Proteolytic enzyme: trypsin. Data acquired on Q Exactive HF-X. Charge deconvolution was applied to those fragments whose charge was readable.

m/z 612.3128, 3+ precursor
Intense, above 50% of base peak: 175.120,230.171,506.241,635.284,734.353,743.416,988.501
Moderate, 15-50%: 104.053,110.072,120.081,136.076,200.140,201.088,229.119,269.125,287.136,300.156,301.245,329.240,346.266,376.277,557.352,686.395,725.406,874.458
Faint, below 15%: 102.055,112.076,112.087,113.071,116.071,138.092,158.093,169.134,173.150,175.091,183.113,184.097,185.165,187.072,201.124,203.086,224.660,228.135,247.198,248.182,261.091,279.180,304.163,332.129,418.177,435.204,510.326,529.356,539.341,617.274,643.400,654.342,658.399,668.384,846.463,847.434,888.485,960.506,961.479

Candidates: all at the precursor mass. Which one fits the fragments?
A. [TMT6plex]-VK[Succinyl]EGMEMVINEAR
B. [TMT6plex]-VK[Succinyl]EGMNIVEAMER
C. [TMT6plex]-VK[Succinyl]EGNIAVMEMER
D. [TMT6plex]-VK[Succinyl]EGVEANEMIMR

Answer B: [TMT6plex]-VK[Succinyl]EGMNIVEAMER. Matched b and y ions by option: 8 for A, 15 for B, 8 for C and 6 for D.

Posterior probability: 0.90
Peaks accounted for: {"743.416": "b4", "230.171": "whole tag", "175.120": "y1", "734.353": "y6", "635.284": "y5", "506.241": "y4", "988.501": "b6", "329.240": "b1", "725.406": "b4-H2O", "104.053": "imm. M", "686.395": "b3", "557.352": "b2", "874.458": "b5", "301.245": "a1", "287.136": "y2-NH3", "229.119": "VE internal", "200.140": "NI-CO internal", "300.156": "VEA internal", "201.088": "EA internal", "201.124": "VE-CO internal", "102.055": "imm. E", "668.384": "b3-H2O", "846.463": "a5", "418.177": "y3-NH3", "961.479": "y8", "158.093": "y1-NH3", "261.091": "ME internal", "435.204": "y3", "187.072": "EG internal", "658.399": "a3", "847.434": "y7", "617.274": "y5-H2O", "539.341": "b2-H2O", "960.506": "a6", "304.163": "y2", "112.087": "imm. R-NH3", "228.135": "NI internal", "203.086": "AM internal", "175.091": "AM-CO internal", "529.356": "a2", "279.180": "b2(2+)", "332.129": "EAM internal"}